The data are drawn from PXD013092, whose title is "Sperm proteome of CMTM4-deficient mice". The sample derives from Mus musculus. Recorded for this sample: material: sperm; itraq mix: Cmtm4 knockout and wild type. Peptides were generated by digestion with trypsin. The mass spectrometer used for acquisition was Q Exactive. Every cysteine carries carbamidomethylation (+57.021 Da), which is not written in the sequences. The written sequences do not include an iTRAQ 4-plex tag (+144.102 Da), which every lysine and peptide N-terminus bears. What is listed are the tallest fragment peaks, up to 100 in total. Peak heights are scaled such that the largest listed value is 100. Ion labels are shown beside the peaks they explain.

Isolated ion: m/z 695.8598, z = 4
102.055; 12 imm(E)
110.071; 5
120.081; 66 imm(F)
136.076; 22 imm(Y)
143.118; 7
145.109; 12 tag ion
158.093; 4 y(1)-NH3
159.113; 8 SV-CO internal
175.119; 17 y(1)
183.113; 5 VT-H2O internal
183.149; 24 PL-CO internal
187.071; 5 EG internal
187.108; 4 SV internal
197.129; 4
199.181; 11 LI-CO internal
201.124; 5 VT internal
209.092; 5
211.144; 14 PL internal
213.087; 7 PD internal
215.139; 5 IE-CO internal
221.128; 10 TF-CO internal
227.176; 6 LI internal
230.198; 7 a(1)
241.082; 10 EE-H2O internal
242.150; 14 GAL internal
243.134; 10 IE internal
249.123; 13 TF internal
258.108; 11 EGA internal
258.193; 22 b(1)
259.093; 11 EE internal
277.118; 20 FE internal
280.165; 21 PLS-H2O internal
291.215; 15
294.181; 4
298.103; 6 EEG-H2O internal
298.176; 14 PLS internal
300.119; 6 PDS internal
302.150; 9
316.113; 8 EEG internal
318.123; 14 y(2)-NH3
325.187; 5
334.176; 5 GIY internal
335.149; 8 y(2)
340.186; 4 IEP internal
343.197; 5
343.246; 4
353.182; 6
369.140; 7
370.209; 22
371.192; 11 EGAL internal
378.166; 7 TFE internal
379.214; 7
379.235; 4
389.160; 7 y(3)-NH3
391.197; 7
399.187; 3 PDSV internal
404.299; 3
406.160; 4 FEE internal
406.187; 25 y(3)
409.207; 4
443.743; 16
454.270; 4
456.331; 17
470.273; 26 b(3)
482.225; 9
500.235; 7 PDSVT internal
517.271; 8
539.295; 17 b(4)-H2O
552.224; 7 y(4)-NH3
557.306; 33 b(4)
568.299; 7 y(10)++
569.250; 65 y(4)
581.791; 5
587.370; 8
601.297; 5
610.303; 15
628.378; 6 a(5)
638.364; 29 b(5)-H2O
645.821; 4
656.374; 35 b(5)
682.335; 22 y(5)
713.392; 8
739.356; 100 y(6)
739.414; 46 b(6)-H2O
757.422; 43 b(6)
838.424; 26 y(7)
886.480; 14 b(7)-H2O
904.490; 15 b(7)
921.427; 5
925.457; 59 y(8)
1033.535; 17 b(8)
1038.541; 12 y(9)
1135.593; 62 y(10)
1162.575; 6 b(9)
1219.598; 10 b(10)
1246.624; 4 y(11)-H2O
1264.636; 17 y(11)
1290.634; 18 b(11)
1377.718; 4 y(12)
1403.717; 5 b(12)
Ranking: {"LPDSVTFEEGALIEPLSVGIYACR": "firm, 99%"}
Calculated monoisotopic mass: 2779.4224 Da
Precursor mass error: -4.4 ppm
Matched intensity: 84%
Cleavages seen: 22 of 23
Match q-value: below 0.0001
Protein match: Sorbitol dehydrogenase (Sord, Q64442)
Residues: 143-166
Organism: Mus musculus
Precursor neutral mass: 2779.410 Da
Residues whose order the peaks leave open: P2-D3